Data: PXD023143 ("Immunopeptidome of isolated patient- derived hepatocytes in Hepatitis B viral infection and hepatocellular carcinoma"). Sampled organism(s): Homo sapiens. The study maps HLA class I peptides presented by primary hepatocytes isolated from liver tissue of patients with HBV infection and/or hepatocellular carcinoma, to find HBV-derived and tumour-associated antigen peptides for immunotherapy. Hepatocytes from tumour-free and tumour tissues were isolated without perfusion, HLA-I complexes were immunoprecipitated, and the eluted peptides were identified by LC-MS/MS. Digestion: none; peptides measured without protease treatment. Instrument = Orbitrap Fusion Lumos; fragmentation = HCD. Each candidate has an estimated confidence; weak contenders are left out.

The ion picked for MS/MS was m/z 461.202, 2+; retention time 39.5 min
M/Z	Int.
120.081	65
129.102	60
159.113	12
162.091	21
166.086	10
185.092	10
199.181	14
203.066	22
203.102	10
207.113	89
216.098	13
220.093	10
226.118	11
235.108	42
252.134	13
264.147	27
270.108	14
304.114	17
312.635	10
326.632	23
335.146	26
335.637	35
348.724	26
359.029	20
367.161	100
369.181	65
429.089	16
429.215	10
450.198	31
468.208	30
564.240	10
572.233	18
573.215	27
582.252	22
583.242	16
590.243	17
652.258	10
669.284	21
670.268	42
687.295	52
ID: FSPPGDTNS (99%)
PTMs: none
Chemical formula: C39H56N10O16
Share of listed intensity explained: 58%
Bond coverage: 4 of 8
Protein: Hydroxymethylglutaryl-CoA synthase, mitochondrial (HMGCS2, P54868)
Position in protein: 476-484
Labelled peaks:
- 120.08: immonium F
- 185.09: int SP
- 203.07: y2-NH3
- 207.11: a2
- 216.10: int TN
- 220.09: y2
- 235.11: b2
- 252.13: int PPG
- 270.11: int PGD
- 304.11: y3-NH3
- 367.16: int PPGD
- 429.22: b4
- 468.21: int PPGDT
- 572.23: y6-H2O
- 573.22: y6-NH3
- 582.25: int PPGDTN
- 590.24: y6
- 669.28: y7-H2O
- 670.27: y7-NH3
- 687.30: y7